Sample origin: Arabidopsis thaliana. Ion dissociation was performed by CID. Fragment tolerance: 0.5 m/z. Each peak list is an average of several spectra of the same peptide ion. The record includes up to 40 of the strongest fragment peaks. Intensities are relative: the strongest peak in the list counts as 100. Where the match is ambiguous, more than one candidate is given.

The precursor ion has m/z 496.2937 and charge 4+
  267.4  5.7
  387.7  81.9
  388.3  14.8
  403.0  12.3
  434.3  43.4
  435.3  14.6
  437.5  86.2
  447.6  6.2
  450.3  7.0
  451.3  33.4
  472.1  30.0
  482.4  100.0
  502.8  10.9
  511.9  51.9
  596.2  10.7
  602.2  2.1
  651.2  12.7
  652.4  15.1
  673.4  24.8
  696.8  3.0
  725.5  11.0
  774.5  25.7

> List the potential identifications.
(itraq8)-EVQLVSFHTVSK(itraq8), 99%

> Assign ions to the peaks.
b5 2+ 437.5
y6 2+ 511.9
b1 434.3
y1 451.3
b6-H2O 2+ 472.1
b4 774.5
b9 2+ 673.4
y9-H2O 2+ 652.4
b1 iso1 435.3
y10 2+ 725.5
y6-H2O 2+ 502.8
y8-H2O 2+ 596.2
b2 2+ 267.4

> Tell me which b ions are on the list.
b1, b2, b4, b5 and b9.

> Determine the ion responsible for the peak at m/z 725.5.
Identity of m/z 725.5: y10 2+ - the last 10 residues (QLVSFHTVSK), charge 2+.

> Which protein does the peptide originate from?
Glutamate--glyoxylate aminotransferase 1 (GGAT1, Q9LR30), residues 280 to 291.